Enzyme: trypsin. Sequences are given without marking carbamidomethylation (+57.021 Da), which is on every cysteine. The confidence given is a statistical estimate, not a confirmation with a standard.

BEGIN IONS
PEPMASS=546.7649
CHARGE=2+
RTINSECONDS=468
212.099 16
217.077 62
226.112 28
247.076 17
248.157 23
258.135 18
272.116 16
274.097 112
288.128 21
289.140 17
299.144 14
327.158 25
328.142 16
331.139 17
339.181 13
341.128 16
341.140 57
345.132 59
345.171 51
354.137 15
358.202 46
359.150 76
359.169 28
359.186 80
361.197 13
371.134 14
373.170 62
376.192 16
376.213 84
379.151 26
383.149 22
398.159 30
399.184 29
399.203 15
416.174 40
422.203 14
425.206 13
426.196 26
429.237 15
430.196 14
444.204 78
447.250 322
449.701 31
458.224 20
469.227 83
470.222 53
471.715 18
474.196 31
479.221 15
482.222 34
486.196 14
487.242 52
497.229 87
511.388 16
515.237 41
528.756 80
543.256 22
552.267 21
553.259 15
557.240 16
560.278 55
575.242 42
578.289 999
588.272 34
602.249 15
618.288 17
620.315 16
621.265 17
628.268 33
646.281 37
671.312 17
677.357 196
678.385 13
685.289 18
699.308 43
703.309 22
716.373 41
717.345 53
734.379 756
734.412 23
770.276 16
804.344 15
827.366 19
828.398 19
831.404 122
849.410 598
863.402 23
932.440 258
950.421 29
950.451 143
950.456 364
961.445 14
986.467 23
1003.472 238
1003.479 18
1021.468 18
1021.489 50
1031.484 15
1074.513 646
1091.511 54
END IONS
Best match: AATDGVMAQTK
Estimated confidence: almost certain
Modified residues: none
Elemental formula: C44H77N13O17S
Theoretical neutral mass: 1091.5281 Da
Intensity explained: 64%
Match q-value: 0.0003
Observed mass: 1091.515 Da
Peptide ends: one end was not made by the enzyme
Interpreted peaks:
m/z 226.112: b3-H2O
m/z 248.157: y2
m/z 331.139: int. MAQ
m/z 339.181: y6++
m/z 341.140: b4-H2O
m/z 358.202: y3-H2O
m/z 359.150: b4
m/z 359.169: int. GVMA
m/z 359.186: y3-NH3
m/z 373.170: int. TDGV
m/z 376.213: y3
m/z 398.159: b5-H2O
m/z 416.174: b5
m/z 425.206: y8++
m/z 429.237: y4-H2O
m/z 447.250: y4
m/z 487.242: a6
m/z 497.229: b6-H2O
m/z 515.237: b6
m/z 560.278: y5-H2O
m/z 578.289: y5
m/z 618.288: a7
m/z 628.268: b7-H2O
m/z 646.281: b7
m/z 677.357: y6
m/z 699.308: b8-H2O
m/z 716.373: y7-H2O
m/z 717.345: y7-NH3
m/z 734.379: y7
m/z 827.366: b9-H2O
m/z 831.404: y8-H2O
m/z 849.410: y8
m/z 932.440: y9-H2O
m/z 950.456: y9
m/z 1003.479: y10-H2O
m/z 1021.489: y10